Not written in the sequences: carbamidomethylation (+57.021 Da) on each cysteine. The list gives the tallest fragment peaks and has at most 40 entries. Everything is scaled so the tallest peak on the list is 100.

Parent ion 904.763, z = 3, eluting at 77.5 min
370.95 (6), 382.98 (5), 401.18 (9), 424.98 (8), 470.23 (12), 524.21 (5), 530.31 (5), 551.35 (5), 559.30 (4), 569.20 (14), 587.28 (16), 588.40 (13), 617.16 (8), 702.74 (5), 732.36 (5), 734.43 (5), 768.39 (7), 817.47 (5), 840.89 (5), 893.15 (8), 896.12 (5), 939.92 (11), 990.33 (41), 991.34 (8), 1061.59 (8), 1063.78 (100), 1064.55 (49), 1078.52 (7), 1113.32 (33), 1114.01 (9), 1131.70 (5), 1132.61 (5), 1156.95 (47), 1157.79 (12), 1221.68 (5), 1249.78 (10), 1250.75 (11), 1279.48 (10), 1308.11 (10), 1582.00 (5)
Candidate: VDGESVFTDEVLDDLAHEAAFAAYK - 90%
Formula: C121H178N28O43
Calculated monoisotopic mass: 2711.2603 Da
Intensity explained: 59%
Bonds covered: 7 of 24
Order taken from the database: V1-D2, G3-E4, D9-L15, A16-K25
Ions assigned: {"1078.52": "y10", "939.92": "y17++", "990.33": "y18++", "1063.78": "y19++", "1113.32": "y20++", "1156.95": "y21++", "1249.78": "y23++", "401.18": "b4", "587.28": "b6", "734.43": "b7", "470.23": "b5-H2O", "569.20": "b6-H2O", "559.30": "a6", "1061.59": "y10-NH3 or b10-H2O"}

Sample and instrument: Derived from Cutibacterium granulosum DSM 20700. Digestion of the proteins employed trypsin. Acquisition details: instrument Orbitrap Fusion Lumos, fragmentation CID. Fragment masses are of low resolution, good to about 0.5 m/z.